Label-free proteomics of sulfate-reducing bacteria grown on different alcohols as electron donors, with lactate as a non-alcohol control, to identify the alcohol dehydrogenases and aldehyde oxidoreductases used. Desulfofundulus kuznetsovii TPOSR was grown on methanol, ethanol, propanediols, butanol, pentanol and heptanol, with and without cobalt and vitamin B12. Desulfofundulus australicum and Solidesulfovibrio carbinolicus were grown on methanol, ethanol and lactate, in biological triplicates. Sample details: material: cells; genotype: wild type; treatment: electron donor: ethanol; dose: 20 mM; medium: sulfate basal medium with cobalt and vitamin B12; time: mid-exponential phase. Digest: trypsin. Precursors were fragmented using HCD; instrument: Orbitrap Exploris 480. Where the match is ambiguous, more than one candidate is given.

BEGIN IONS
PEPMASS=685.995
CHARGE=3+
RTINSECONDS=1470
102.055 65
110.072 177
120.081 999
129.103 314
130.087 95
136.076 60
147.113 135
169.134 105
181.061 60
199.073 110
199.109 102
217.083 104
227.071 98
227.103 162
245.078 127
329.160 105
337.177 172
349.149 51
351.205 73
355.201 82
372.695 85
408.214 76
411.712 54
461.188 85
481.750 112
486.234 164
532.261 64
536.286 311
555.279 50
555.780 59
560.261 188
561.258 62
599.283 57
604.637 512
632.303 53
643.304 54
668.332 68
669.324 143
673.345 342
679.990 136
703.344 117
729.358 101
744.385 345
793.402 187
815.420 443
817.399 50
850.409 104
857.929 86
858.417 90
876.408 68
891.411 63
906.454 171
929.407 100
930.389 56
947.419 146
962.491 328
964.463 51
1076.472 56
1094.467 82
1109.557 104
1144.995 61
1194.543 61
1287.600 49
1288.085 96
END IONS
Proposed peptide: EDPEKYNAFFAAHGQGFK, probability 99%
Modified residues: none | Chemical formula: C95H130N24O28 | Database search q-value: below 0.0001 | Observed mass: 2054.963 Da | Order not fixed by the main ion series: E1-D2, Y6-A8, G14-Q15, G16-F17
Matched peaks: y1 +K 147.113 | y3 +GF 351.205 | y5 +GQ 536.286 | y6 +H 673.345 | y6(2+) 337.177 | y7 +A 744.385 | y7(2+) 372.695 | y8 +A 815.420 | y8(2+) 408.214 | y9 +F 962.491 | y9(2+) 481.750 | y10 +F 1109.557 | y10(2+) 555.279 | y13(2+) +YNA 729.358 | y14(2+) +K 793.402 | y15(2+) +E 857.929 | y16(2+) +P 906.454 | y16(3+) 604.637 | b2 +ED 245.078 | b8 947.419 | y1-H2O 129.103 | y1-NH3 130.087 | b2-H2O 227.071 | b8-H2O 929.407 | b8-NH3 930.389 | b9-H2O 1076.472 | a1 102.055 | a2 217.083 | precursor-H2O(3+) 679.990 | internal-PE-CO 199.109 | internal-PE 227.103 | internal-PEK 355.201 | internal-PEKYN 632.303 | internal-PEKYNA 703.344 | imm. H 110.072 | imm. F 120.081 | imm. Y 136.076 | y10(2+) 13C 555.780